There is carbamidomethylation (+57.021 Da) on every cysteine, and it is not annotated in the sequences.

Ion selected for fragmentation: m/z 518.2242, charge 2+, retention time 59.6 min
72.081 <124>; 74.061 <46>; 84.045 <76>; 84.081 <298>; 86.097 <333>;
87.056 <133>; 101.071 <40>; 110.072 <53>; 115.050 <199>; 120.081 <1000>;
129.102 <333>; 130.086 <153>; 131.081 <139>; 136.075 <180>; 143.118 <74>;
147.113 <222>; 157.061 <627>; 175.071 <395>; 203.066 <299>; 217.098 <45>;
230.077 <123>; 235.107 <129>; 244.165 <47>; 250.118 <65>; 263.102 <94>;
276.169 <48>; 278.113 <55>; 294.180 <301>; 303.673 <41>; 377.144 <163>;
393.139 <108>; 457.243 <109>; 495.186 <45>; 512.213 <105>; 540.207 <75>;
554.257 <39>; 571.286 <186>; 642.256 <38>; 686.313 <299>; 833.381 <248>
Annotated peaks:
  84.08 K-NH3 immonium
  87.06 N immonium
  120.08 F immonium
  129.10 y1-H2O
  130.09 y1-NH3
  136.08 Y immonium
  147.11 y1
  175.07 a2
  203.07 b2
  230.08 internal DN
  235.11 internal DF-CO
  250.12 internal NY-CO
  263.10 internal DF
  276.17 y2-H2O
  278.11 internal NY
  294.18 y2
  377.14 internal FDN
  393.14 internal DNY
  457.24 y3
  540.21 internal FDNY
  554.26 y4-NH3
  571.29 y4
  686.31 y5
  833.38 y6
Potential peptides:
- SDFDNYFK (prob. 99%)
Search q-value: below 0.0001
Taxon: Streptococcus mutans
Observed mass: 1034.434 Da

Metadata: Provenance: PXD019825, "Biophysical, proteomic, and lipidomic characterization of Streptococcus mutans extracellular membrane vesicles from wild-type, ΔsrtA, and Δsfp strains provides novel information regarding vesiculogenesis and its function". In terms of species, the sample is from Streptococcus mutans serotype C. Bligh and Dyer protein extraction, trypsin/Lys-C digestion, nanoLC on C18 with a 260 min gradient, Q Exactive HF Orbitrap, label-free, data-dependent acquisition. Sample details: material: cytoplasmic membrane; medium: Terleckyj defined medium; genotype: wild type. Proteins were cut into peptides with trypsin. Acquisition instrument: Q Exactive HF.